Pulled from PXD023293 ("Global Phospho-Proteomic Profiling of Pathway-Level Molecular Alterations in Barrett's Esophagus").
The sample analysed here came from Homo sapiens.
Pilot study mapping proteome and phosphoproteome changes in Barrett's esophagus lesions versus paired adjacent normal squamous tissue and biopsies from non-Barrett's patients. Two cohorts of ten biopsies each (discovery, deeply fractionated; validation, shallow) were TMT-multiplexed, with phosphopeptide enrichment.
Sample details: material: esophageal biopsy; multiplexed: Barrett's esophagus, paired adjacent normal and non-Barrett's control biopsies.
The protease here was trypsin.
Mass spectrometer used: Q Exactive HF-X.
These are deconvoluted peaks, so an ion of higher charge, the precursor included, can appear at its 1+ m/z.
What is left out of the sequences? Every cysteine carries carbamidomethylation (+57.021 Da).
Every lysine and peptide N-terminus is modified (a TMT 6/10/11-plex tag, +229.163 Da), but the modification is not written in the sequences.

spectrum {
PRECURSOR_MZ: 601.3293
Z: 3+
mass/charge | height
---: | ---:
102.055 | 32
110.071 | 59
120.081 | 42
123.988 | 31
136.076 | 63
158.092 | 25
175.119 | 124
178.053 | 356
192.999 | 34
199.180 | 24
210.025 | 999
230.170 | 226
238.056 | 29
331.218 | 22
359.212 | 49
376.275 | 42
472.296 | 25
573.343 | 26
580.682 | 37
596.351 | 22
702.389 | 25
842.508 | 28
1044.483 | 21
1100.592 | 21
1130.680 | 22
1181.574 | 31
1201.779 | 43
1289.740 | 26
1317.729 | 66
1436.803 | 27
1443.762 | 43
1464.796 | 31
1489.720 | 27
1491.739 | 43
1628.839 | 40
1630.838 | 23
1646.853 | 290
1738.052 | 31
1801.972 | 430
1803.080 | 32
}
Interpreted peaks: y1 +R = 175.12 | y4 +KFY = 842.51 | y6 +EE = 1100.59 | y9 +LTE = 1443.76 | b1 +E = 359.21 | b2 +L = 472.30 | b3 +T = 573.34 | b4 +E = 702.39 | b7 +EEK = 1317.73 | b8 +F = 1464.80 | y1-NH3 = 158.09 | a1 = 331.22 | a7 = 1289.74 | a8 = 1436.80 | parent = 1801.97 | imm(E) = 102.06 | imm(F) = 120.08 | imm(Y) = 136.08 | intact tag = 230.17
Candidates:
- ELTEEEKFYR (confident)
PTMs: only the fixed ones | Theoretical neutral mass: 1800.9664 Da | Precursor neutral mass: 1800.966 Da